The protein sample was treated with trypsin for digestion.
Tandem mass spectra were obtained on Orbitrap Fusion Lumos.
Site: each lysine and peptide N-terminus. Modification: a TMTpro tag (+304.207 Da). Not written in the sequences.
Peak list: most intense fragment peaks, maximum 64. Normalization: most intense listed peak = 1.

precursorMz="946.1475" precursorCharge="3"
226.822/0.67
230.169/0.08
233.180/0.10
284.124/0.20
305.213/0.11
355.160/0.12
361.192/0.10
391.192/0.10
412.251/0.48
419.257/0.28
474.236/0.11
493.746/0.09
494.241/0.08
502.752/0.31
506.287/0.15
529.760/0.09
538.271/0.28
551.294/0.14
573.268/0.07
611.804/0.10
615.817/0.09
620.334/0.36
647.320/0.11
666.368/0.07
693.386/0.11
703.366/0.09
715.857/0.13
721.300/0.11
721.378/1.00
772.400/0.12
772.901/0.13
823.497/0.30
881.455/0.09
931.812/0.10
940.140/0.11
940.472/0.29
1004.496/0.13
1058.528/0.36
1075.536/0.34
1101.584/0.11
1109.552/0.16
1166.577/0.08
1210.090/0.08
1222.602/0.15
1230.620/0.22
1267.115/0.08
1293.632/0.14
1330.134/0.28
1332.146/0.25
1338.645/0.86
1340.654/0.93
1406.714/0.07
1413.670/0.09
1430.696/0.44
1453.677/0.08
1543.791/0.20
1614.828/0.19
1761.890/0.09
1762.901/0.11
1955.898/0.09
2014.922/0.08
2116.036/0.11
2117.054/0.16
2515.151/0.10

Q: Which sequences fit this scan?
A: NSNTPEGAFAIAEEYDKSER
Probability: 99%

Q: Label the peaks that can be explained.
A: {"391.192": "y3+", "823.497": "y4+", "412.251": "y4++", "1101.584": "y6+", "551.294": "y6++", "1230.620": "y7+", "615.817": "y7++", "1430.696": "y9+", "715.857": "y9++", "1543.791": "y10+", "772.400": "y10++", "1614.828": "y11+", "1761.890": "y12+", "881.455": "y12++", "2116.036": "y16+", "1058.528": "y16++", "419.257": "b1+", "506.287": "b2+", "620.334": "b3+", "721.378": "b4+", "1004.496": "b7+", "1075.536": "b8+", "1222.602": "b9+", "1293.632": "b10+", "1406.714": "b11+", "1267.115": "b18++", "1413.670": "y9-NH3+", "703.366": "b4-H2O+", "693.386": "a4+", "940.140": "parent-H2O+++", "940.472": "parent-NH3+++", "284.124": "internal PEG", "355.160": "internal PEGA", "573.268": "internal PEGAFA", "305.213": "tag ion", "772.901": "y10++ iso1", "1762.901": "y12+ iso1", "2117.054": "y16+ iso1"}

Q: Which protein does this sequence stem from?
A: Competence protein ComL (comL, Q6MRG1), residues 26 to 45.

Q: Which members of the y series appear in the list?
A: y3, y4, y6, y7, y9, y10, y11, y12 and y16.

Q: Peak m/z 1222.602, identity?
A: The ion at m/z 1222.602 is b9+, corresponding to the first 9 residues (NSNTPEGAF), charge 1+.

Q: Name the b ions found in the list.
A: b1, b2, b3, b4, b7, b8, b9, b10, b11 and b18.